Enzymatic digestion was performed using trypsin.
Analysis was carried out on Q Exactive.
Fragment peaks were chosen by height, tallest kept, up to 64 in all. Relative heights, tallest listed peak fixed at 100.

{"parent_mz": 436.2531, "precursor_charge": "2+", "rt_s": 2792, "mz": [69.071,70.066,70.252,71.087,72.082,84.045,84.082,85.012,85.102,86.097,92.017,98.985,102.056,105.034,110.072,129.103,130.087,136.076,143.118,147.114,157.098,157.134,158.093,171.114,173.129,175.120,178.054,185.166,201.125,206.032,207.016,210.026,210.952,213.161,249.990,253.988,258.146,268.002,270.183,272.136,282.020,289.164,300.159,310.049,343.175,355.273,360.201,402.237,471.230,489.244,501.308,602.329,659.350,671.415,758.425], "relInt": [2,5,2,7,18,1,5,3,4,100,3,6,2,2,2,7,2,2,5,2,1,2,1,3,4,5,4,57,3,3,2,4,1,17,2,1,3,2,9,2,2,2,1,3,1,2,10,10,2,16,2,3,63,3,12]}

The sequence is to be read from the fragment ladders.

A precursor at m/z 436.2531 with charge 2+ means a neutral mass of 870.492 Da.

y series from the C-terminal end, starting value H2O + H+ (19.018):
y1 175.120: +156.102 = R
y? 289.164: +114.044 = perhaps N, or G + G
y? 360.201: +71.037 = A
y? 489.244: +129.043 = E
y? 602.329: +113.085 = L/I
y? 659.350: +57.021 = G
y? 758.425: +99.075 = V
Interval from the last y ion to the full peptide (MH+): 113.07 = L/I

Take a proton (1.007) as the start and read the b series from the N-terminus:
b2 213.161: +212.154 = maybe L/I + V; order not shown
b3 270.183: +57.022 = G

These steps get as far as LVGLEA[114.044 Da]R, leaving the gaps open. Any L could be I.

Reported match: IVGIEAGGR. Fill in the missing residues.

GG weighs 114.043, for the gap of 114.044.
The peptide's calculated mass is 870.492 Da.

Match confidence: very strong, 99%
Fragment matches: imm. V 72.08; imm. E-H2O 84.05; imm. L/I 86.10; imm. E 102.06; int VG-CO 129.10; int GI-CO 143.12; int VG 157.10; y1-NH3 158.09; int GI 171.11; y1 175.12; a2 185.17; b2 213.16; b3 270.18; y3-NH3 272.14; y3 289.16; int GIE 300.16; y4-NH3 343.18; y4 360.20; y5-H2O 471.23; y5 489.24; y6 602.33; y7 659.35; y8 758.43